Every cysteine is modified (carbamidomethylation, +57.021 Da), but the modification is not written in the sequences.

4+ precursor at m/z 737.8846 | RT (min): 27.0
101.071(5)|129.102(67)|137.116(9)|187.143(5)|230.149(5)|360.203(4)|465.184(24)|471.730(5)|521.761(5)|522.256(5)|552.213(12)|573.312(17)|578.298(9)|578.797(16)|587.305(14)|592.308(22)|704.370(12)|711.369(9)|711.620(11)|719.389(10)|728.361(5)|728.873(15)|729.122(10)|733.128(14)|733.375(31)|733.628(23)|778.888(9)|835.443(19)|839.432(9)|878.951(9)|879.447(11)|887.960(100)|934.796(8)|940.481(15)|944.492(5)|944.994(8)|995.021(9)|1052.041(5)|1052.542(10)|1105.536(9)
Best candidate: KTETQEKNTLPTKETIEQEKRSEIS picked at isotope +1 (90%)
Formula: C123H211N35O48
Calculated monoisotopic mass: 2946.5146 Da
Cleavages seen: 9 of 24
Neutral mass: 2947.509 Da (M+1 peak)
Ions assigned: 101.071 = imm Q, 230.149 = b2, 360.203 = y6++, 471.730 = b8-NH3++, 521.761 = b9-H2O++, 522.256 = b9-NH3++, 578.298 = b10-H2O++, 578.797 = b10-NH3++, 587.305 = b10++, 592.308 = y15+++, 719.389 = y6, 733.128 = precursor-H2O++++, 733.375 = precursor-NH3++++, 733.628 = precursor-NH3++++ iso1, 839.432 = y14++, 878.951 = y15-H2O++, 879.447 = y15-NH3++, 887.960 = y15++, 940.481 = y24+++, 944.492 = y16++, 944.994 = y16++ iso1, 995.021 = y17++, 1052.041 = y18++, 1052.542 = y18++ iso1, 1105.536 = y9

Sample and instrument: Sample origin: Homo sapiens. Sample conditions: material: cell lysate; method: SILAC, Q Exactive; silac pair: MCF-10A vs MCF-7. MS/MS fragmentation: HCD.